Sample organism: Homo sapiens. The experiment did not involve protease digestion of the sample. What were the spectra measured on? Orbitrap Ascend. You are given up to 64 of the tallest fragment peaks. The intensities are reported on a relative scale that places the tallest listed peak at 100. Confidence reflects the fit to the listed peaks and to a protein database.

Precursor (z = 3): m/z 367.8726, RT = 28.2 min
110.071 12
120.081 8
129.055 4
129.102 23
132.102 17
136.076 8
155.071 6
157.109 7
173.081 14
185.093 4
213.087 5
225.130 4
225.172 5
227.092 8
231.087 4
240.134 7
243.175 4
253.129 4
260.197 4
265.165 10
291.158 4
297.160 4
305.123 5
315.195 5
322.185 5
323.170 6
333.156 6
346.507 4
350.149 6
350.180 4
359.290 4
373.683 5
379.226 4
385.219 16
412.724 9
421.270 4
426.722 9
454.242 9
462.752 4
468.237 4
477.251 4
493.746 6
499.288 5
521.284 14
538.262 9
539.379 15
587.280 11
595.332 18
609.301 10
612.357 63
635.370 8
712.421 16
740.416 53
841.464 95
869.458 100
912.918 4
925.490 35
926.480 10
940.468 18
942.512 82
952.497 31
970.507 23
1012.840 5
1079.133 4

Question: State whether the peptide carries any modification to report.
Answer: No, none to report.

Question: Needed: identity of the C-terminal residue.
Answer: L/I (leucine or isoleucine).

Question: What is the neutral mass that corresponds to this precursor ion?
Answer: The expression (m/z − 1.00728) × 3 evaluates to 1100.596 Da.

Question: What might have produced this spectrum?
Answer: RLARDQETL (98%)

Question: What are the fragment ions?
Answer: 132.10 (y1), 426.72 (b7-NH3 2+), 595.33 (b5-NH3), 612.36 (b5), 712.42 (a6), 740.42 (b6), 841.46 (a7), 869.46 (b7), 942.51 (a8), 952.50 (b8-H2O), 970.51 (b8)

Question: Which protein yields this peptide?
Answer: RanBP-type and C3HC4-type zinc finger-containing protein 1 (RBCK1, Q9BYM8), residues 106 to 114.

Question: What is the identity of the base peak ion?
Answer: What appears at m/z 869.458 is b7, namely the first 7 residues (RLARDQE), charge 1+.

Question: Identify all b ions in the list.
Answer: b5, b6, b7 and b8.

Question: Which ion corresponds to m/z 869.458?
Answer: m/z 869.458 corresponds to b7, i.e. the first 7 residues (RLARDQE), charge 1+.